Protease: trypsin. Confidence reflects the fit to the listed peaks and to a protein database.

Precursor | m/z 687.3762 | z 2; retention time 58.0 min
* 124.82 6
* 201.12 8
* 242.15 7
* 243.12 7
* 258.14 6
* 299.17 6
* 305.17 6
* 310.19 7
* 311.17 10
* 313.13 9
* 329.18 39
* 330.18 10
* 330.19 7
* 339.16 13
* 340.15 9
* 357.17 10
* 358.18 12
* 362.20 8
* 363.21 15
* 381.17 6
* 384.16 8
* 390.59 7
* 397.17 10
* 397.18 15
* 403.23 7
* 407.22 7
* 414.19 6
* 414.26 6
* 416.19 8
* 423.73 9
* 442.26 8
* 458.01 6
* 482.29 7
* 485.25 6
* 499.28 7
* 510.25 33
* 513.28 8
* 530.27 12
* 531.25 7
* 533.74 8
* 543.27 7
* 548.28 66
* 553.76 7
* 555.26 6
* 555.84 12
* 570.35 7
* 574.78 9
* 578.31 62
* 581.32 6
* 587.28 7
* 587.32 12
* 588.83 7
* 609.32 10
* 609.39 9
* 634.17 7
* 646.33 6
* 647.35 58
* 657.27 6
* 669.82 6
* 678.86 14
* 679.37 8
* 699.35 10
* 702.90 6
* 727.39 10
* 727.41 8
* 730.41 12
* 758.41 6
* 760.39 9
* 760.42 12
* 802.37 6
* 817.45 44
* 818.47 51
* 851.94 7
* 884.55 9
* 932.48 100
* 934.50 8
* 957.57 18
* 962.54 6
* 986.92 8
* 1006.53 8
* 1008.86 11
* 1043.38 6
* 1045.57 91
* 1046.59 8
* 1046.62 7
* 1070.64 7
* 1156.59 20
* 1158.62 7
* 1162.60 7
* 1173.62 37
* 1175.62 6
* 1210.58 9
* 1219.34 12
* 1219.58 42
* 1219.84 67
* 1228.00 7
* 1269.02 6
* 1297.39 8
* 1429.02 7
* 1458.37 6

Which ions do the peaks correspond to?
201.12 is b2 | 242.15 is IQ internal | 311.17 is b3-H2O | 329.18 is b3 | 357.17 is QLD internal | 362.20 is y4 | 442.26 is b4 | 530.27 is y5-H2O | 531.25 is y5-NH3 | 548.28 is y5 | 578.31 is y11-H2O++ | 587.32 is y11++ | 647.35 is y6 | 678.86 is precursor-NH3++ | 727.39 is b7 | 760.42 is y7 | 817.45 is y8 | 932.48 is y9 | 1045.57 is y10 | 1156.59 is y11-NH3 | 1173.62 is y11

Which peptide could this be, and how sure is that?
SIQLDGLVWGASK
Certainty: very strong

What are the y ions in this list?
y4, y5, y6, y7, y8, y9, y10 and y11.

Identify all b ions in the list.
b2, b3, b4 and b7.